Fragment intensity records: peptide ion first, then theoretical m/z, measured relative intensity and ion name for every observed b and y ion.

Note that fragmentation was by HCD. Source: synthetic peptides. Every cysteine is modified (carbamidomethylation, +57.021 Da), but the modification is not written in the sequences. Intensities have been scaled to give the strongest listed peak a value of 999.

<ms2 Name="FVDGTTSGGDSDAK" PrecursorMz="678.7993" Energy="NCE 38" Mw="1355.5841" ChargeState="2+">
<productMz>147.113 218.150 247.144 333.177 362.171 420.209 535.236 592.257 649.279 736.311 837.358 938.406 995.428 1110.455</productMz>
<y>852 870 492 291 201 912 179 414 832 999 823 193 360 870</y>
<label>"y1" "y2" "b2" "y3" "b3" "y4" "y5" "y6" "y7" "y8" "y9" "y10" "y11" "y12"</label>
</ms2>

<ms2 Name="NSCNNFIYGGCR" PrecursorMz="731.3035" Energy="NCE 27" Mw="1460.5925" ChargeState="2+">
<productMz>175.119 202.082 335.150 362.113 392.171 449.193 476.156 590.199 612.256 630.766 674.282 725.340 737.267 850.351 872.408 986.451 1100.494 1260.525</productMz>
<y>72 82 37 80 88 584 44 58 999 93 35 574 91 37 272 195 263 115</y>
<label>"y1" "b2" "y2" "b3" "y3" "y4" "b4" "b5" "y5" "y10^2+" "y11^2+" "y6" "b6" "b7" "y7" "y8" "y9" "y10"</label>
</ms2>

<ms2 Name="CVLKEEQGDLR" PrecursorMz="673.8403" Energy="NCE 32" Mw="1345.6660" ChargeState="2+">
<productMz>175.119 260.106 288.203 373.190 460.251 487.749 544.291 588.310 630.328 717.353 846.395 974.490 1059.478 1087.574</productMz>
<y>147 681 999 172 52 71 273 134 107 257 599 639 227 411</y>
<label>"y1" "b2" "y2" "b3" "y4" "y8^2+" "y9^2+" "y5" "b5" "y6" "y7" "y8" "b9" "y9"</label>
</ms2>

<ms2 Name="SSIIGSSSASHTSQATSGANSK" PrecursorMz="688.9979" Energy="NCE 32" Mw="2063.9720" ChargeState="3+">
<productMz>147.113 175.071 234.145 288.155 348.188 401.239 419.225 476.246 563.278 594.784 638.300 664.326 673.818 717.334 735.363 760.850 795.374 804.366 823.884 832.877 863.422 889.419 945.961 950.454 1051.501 1188.560 1275.592</productMz>
<y>69 100 106 291 94 50 37 68 113 97 68 79 66 107 72 99 29 176 217 999 52 490 53 132 140 63 57</y>
<label>"y1" "b2" "y2" "b3" "y3" "b4" "y4" "y5" "y6" "y12^2+" "y13^2+" "y7" "y14^2+" "y15^2+" "y8" "y16^2+" "b17^2+" "y17^2+" "b18^2+" "y18^2+" "y9" "y19^2+" "y20^2+" "y10" "y11" "y12" "y13"</label>
</ms2>

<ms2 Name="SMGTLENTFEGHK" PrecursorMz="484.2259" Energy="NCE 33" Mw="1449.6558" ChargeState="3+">
<productMz>147.113 219.080 276.101 284.172 309.156 341.193 359.680 377.149 416.701 470.236 481.222 490.233 537.764 588.288 616.799 617.304 682.319 718.352 832.395 961.437 1074.521 1232.591</productMz>
<y>273 479 83 243 62 597 51 53 83 514 130 28 341 92 302 880 27 505 999 891 262 22</y>
<label>"y1" "b2" "b3" "y2" "y5^2+" "y3" "y6^2+" "b4" "y7^2+" "y4" "y8^2+" "b5" "y9^2+" "y10^2+" "y11^2+" "y5" "y12^2+" "y6" "y7" "y8" "y9" "y11"</label>
</ms2>

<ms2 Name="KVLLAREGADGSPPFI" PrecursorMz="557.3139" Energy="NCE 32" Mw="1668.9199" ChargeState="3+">
<productMz>132.102 228.171 279.170 376.223 469.793 473.276 525.376 527.306 555.817 599.333 647.859 696.386 769.920 771.420 1197.659</productMz>
<y>613 34 124 86 20 152 48 52 109 999 163 116 66 30 50</y>
<label>"y1" "b2" "y2" "y3" "b9^2+" "y4" "b5" "b10^2+" "b11^2+" "b12^2+" "b13^2+" "b14^2+" "b15^2+" "y15^2+" "b12"</label>
</ms2>

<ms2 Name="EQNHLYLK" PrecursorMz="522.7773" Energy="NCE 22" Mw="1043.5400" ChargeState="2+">
<productMz>147.113 258.108 260.197 372.151 394.227 423.260 458.256 509.210 536.344 622.294 673.403 785.358 787.446 898.442</productMz>
<y>999 342 468 34 163 555 386 162 508 287 383 468 951 874</y>
<label>"y1" "b2" "y2" "b3" "y6^2+" "y3" "y7^2+" "b4" "y4" "b5" "y5" "b6" "y6" "b7"</label>
</ms2>

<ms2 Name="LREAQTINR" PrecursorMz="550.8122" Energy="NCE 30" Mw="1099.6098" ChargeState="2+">
<productMz>175.119 270.192 289.162 399.235 402.246 470.272 494.270 503.294 598.331 631.352 699.378 702.389 812.462 831.432 926.505</productMz>
<y>664 192 53 121 71 72 146 202 145 221 327 426 407 999 583</y>
<label>"y1" "b2" "y2" "b3" "y3" "b4" "y8^2+" "y4" "b5" "y5" "b6" "y6" "b7" "y7" "b8"</label>
</ms2>